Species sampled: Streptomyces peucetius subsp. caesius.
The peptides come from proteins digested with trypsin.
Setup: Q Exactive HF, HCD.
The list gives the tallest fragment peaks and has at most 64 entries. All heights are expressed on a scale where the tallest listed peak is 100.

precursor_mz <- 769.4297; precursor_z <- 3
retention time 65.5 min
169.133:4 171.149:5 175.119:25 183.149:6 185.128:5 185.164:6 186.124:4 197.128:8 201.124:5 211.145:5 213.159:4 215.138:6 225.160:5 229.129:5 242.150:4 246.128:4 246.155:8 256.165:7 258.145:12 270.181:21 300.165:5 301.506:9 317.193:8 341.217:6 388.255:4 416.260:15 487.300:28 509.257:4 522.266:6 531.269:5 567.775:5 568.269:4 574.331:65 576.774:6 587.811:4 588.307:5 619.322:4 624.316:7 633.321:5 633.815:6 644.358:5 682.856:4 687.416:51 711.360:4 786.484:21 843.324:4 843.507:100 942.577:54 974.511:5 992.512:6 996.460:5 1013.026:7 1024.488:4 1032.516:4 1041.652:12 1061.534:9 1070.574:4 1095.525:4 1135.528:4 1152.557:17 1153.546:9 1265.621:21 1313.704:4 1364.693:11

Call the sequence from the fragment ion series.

Precursor m/z 769.4297 at 3+ works out to 2305.267 Da neutral mass.

y series, C-terminal end first, starting from the mass of water plus a proton (19.018):
y1 175.119: +156.101 = R
y2 246.155: +71.036 = A
y3 317.193: +71.038 = A
y4 416.260: +99.067 = V
y5 487.300: +71.040 = A
y6 574.331: +87.031 = S
y7 687.416: +113.085 = L/I
y8 786.484: +99.068 = V
y9 843.507: +57.023 = G
y10 942.577: +99.070 = V
y11 1041.652: +99.075 = V
The last y ion falls 1264.62 short of MH+, which corresponds to a gap that this step does not resolve

From a start of one proton (1.007), the b ions read from the N-terminal end:
b 270.181: +269.174 = a gap that may be L/I + R (this step gives no order)
b 341.217: +71.036 = A
b 992.512: +651.295 = a gap that this step does not resolve
b 1152.557: +160.045 = C(+57.02)
b 1364.693: +212.136 = a gap that may be L/I + V (this step gives no order)

Given the precursor mass, the b ion at 1152.557 and the y ion at 1041.652 break bonds that are 113.07 apart: L/I

Putting the steps together: <269.174>A<651.295>C(cam)LVVGVLSAVAAR. This is not a full sequence. I and L are not distinguished.

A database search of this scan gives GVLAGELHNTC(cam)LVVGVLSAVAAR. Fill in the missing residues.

269.174 = GVL (calculated 269.174)
651.295 = GELHNT (calculated 651.298)
Its calculated mass is 2305.258 Da, and the precursor gives 2305.267.

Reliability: 0.99
Peak labels:
175.12,y1
185.13,internal LA
185.16,internal VL-CO
201.12,internal LS
213.16,internal VL
229.13,y2-NH3
242.15,internal LAG
246.16,y2
256.17,internal VVG
258.15,internal SAV
270.18,b3
300.17,y3-NH3
317.19,y3
341.22,b4
416.26,y4
487.30,y5
567.78,b11-H2O(2+)
568.27,b11-NH3(2+)
574.33,y6
576.77,b11(2+)
624.32,b12-H2O(2+)
633.32,b12(2+)
682.86,b13(2+)
687.42,y7
786.48,y8
843.51,y9
942.58,y10
974.51,b10-H2O
992.51,b10
1041.65,y11
1135.53,b11-NH3
1152.56,b11
1265.62,b12
1364.69,b13